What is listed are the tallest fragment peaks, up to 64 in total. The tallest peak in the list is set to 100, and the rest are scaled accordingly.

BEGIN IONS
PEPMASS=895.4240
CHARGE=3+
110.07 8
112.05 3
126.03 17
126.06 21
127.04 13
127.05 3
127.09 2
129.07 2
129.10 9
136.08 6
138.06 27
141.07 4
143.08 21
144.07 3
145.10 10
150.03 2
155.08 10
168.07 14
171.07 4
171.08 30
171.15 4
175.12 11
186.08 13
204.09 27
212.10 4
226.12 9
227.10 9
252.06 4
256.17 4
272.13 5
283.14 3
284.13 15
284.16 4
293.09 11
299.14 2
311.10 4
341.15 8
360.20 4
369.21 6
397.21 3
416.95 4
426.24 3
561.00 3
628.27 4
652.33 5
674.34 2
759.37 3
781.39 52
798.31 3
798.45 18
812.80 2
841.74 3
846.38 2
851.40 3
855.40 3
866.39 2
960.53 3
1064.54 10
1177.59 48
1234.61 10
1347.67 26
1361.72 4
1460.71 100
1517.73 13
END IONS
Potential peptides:
#1 GTQGPEGQQGNIGP[+15.9949]P[+15.9949]GP[+15.9949]P[+15.9949]GIP[+15.9949]ATFSSR, 0.40
#2 other, 0.60
Fragment ions: {"127.09": "internal GP-CO", "141.07": "b_2-H2O", "143.08": "internal GP[+15.9949]-CO", "155.08": "internal GP", "171.08": "internal GP[+15.9949]", "175.12": "y_1", "227.10": "internal PE", "283.14": "internal QGP", "284.13": "internal GPE", "284.16": "internal IGP[+15.9949]", "341.15": "internal GPEG", "397.21": "internal IGP[+15.9949]P[+15.9949]", "674.34": "y_13++", "759.37": "y_15++", "781.39": "y_7", "1064.54": "y_10", "1177.59": "y_11", "1234.61": "y_12", "1347.67": "y_13", "1460.71": "y_14", "1517.73": "y_15"}

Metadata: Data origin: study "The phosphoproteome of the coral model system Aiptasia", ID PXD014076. Sample origin: Exaiptasia diaphana. Phosphoproteomics of the sea anemone Aiptasia comparing aposymbiotic (symbiont-free) and symbiotic anemones. Conditions of this sample: material: whole anemones; extract: TiO2 phosphopeptide enrichment after high pH fractionation. Proteolysis was carried out with trypsin. Fragment peaks have been charge-reduced to 1+ wherever their charge could be determined.